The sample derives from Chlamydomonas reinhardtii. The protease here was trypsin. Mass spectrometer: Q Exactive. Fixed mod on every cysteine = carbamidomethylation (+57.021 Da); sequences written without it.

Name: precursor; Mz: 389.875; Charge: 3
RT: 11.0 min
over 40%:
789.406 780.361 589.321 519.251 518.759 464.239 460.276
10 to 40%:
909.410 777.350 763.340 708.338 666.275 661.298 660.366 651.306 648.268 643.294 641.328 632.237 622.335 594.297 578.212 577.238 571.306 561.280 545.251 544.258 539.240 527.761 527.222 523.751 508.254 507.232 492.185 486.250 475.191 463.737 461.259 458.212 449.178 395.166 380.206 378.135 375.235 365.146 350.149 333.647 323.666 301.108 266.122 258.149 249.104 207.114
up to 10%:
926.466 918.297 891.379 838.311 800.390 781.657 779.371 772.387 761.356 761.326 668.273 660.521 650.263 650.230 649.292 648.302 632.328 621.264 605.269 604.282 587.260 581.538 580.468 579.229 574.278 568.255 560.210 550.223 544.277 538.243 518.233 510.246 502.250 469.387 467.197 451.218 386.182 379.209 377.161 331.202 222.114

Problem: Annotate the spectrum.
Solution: 258.149 (y2-H2O); 379.209 (b3); 460.276 (y4); 463.737 (y8++); 502.250 (b9-H2O++); 508.254 (b4); 518.759 (y9-H2O++); 519.251 (y9-NH3++); 527.761 (y9++); 561.280 (b5-H2O); 571.306 (y5-H2O); 589.321 (y5); 660.366 (y6); 708.338 (b6); 761.356 (b7-H2O); 772.387 (y7-NH3); 779.371 (b7); 789.406 (y7); 926.466 (y8)

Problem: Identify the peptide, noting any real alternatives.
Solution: LQHEAEALEK (prob. 0.99)

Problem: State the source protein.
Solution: Uncharacterized protein (CHLRE_06g293850v5, A8JFK6), residues 267 to 276.

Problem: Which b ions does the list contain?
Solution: b3, b4, b6 and b7.

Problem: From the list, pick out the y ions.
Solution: y4, y5, y6, y7, y8 and y9.

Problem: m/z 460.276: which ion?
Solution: m/z 460.276 is assigned as y4, that is, the last 4 residues (ALEK), charge 1+.